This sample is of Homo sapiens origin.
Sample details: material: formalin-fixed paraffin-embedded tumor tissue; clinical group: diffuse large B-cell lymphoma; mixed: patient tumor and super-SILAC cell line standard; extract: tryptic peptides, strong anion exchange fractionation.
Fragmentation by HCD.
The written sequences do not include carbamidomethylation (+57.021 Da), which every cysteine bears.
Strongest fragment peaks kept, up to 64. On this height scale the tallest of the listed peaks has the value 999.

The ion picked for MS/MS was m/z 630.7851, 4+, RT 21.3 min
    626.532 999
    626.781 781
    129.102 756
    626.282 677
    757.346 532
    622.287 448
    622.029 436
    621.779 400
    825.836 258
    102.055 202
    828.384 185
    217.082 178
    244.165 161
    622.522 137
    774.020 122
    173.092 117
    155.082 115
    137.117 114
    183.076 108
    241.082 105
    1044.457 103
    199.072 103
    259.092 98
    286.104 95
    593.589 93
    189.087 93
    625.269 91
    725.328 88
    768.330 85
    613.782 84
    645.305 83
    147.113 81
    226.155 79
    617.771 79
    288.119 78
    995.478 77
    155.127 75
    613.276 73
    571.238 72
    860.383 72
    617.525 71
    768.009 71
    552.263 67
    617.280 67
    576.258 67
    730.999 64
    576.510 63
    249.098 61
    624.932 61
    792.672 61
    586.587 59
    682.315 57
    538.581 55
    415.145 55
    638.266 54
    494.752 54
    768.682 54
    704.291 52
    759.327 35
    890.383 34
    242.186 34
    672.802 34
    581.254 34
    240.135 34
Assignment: EAEEEKGEKEEEDKDDEEKPK
Reliability: fairly high, 90%
Precursor mass error: +3.1 ppm
Share of listed intensity explained: 44%
Neutral mass: 2519.111 Da
Order not fixed by the main ion series: E1-A2, E4-E12, D15-K19
Fragment assignments: 102.055 [a1+]; 129.102 [y1-H2O+]; 147.113 [y1+]; 173.092 [a2+]; 183.076 [b2-H2O+]; 226.155 [y2-H2O+]; 244.165 [y2+]; 494.752 [y8++]; 552.263 [y9++]; 626.282 [prec-H2O++++]; 626.532 [prec-NH3++++]; 626.781 [prec-NH3++++ isotope]; 672.802 [y11-NH3++]; 730.999 [y18+++]; 774.020 [y19+++]; 860.383 [y7+]